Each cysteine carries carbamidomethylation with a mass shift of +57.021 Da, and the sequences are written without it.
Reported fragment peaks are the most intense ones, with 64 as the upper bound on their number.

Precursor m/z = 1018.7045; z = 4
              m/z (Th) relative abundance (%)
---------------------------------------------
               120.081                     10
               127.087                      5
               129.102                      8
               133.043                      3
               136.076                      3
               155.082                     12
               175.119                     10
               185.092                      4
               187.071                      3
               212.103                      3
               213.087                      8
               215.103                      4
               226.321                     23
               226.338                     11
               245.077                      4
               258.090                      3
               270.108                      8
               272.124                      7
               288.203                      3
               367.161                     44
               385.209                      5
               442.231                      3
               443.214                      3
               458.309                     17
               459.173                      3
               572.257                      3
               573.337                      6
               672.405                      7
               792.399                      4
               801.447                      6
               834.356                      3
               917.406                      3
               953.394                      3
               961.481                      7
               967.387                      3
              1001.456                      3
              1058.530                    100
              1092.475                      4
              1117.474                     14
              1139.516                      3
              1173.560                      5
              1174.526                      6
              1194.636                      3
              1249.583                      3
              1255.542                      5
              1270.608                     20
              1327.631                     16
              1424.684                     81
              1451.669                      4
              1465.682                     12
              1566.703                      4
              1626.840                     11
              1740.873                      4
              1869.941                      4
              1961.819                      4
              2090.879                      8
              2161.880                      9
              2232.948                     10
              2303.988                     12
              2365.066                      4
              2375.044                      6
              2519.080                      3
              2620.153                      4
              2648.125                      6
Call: VDIDEFDENKFVDEHEEAAAASGEPGPDPCEVDGLLR, near certain, 99%
Modifications: only the fixed ones; Molecular formula: C173H259N45O67S; Calculated monoisotopic mass: 4070.7964 Da; Mass error: -1.8 ppm; Protein: Actin-related protein 2/3 complex subunit 5-like protein (Arpc5l, A1L108); Species: Rattus norvegicus; Stretches of unproven order: V1-D2, I3-D4, F6-D7, E8-V12, E14-E17, S22-G23, G34-L35
Peak identities: imm. F = 120.081; int PG-CO = 127.087; imm. C(cam) = 133.043; int PG = 155.082; y1 = 175.119; int PD-CO = 185.092; int GE = 187.071; int PD = 213.087; b2 = 215.103; int DE = 245.077; int PC = 258.090; int GPD = 270.108; int EAA = 272.124; y2 = 288.203; int PGPD = 367.161; int VDGL = 385.209; b4 = 443.214; y4 = 458.309; b5 = 572.257; y5 = 573.337; y6 = 672.405; y7 = 801.447; b7 = 834.356; y8 = 961.481; y9 = 1058.530; y10 = 1173.560; y11 = 1270.608; y12 = 1327.631; y13 = 1424.684; b12 = 1451.669; b13 = 1566.703; b17 = 2090.879; b19 = 2232.948; b20 = 2303.988; b21 = 2375.044; b23 = 2519.080; b24 = 2648.125

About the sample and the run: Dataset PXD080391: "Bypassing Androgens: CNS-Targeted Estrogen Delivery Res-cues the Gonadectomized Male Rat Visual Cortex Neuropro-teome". Sample source (organism): Rattus norvegicus. The study asks how androgen deprivation by orchiectomy changes the visual cortex proteome of male Brown Norway rats. It also tests whether brain-targeted estradiol delivery from DHED prodrug eye drops reverses these changes. The discovery comparison is intact (naive) versus orchiectomized rats, n=5 each; a second set compares orchiectomized rats given DHED or vehicle eye drops for 21 days. Proteolysis was carried out with trypsin. MS used: Orbitrap Exploris 480.